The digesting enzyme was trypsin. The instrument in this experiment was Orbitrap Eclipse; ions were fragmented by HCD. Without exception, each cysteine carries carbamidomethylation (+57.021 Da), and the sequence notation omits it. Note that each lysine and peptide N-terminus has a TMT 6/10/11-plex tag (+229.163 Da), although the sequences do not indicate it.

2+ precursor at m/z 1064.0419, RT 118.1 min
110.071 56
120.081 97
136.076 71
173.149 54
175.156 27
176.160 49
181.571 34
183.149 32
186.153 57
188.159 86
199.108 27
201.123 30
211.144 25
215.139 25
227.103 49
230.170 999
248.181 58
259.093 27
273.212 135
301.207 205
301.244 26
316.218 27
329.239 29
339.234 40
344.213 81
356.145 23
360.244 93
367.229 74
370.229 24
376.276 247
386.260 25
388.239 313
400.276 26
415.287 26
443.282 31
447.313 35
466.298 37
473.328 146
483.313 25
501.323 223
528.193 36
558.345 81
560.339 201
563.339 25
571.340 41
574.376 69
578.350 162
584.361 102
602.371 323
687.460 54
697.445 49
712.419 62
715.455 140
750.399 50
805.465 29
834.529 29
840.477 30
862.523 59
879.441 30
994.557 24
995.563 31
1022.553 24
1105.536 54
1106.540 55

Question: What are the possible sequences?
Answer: ASLTLFCPEEGDW[Oxidation]K
Probability: 0.90

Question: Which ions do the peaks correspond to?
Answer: imm. F at 120.081; PE-CO internal at 199.108; SL internal at 201.123; LT internal at 215.139; PE internal at 227.103; tag ion at 230.170; EE internal at 259.093; a1 at 273.212; b1 at 301.207; PEE internal at 356.145; a2 at 360.244; b2-H2O at 370.229; y1 at 376.276; b2 at 388.239; a3 at 473.328; b3-H2O at 483.313; b3 at 501.323; PEEGD internal at 528.193; y2-H2O at 560.339; a4 at 574.376; y2 at 578.350; b4-H2O at 584.361; b4 at 602.371; a5 at 687.460; b5-H2O at 697.445; b5 at 715.455; y4 at 750.399; a6 at 834.529; b6 at 862.523; y5 at 879.441; a7 at 994.557; b7 at 1022.553; y7 at 1105.536; y7 13C at 1106.540

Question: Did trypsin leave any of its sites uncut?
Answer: No site was missed.